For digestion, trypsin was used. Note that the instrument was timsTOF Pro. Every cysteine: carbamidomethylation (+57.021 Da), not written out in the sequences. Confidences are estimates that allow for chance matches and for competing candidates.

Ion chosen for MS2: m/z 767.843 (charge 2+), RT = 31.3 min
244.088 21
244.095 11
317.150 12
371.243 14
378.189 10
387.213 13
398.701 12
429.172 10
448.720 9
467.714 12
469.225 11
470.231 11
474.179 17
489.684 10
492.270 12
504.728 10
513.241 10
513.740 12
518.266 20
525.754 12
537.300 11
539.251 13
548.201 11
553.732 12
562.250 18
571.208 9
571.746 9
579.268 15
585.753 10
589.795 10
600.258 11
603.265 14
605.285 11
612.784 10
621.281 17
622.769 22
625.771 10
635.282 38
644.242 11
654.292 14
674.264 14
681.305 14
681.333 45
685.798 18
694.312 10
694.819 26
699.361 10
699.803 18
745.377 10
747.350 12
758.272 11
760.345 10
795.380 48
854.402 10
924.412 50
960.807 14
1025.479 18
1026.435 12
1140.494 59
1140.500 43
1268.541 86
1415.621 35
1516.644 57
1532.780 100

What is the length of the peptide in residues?
12 residues long.

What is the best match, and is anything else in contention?
VRDFYNETDQFT [0.99]

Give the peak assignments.
  518.266 b4+
  681.333 b5+
  795.380 b6+
  924.412 b7+
  1025.479 b8+
  513.241 b8++
  1140.494 b9+
  1268.541 b10+
  1415.621 b11+
  504.728 b8-NH3++
  625.771 b10-H2O++
  699.803 b11-NH3++
  474.179 int ETDQ
  513.740 b8++ 13C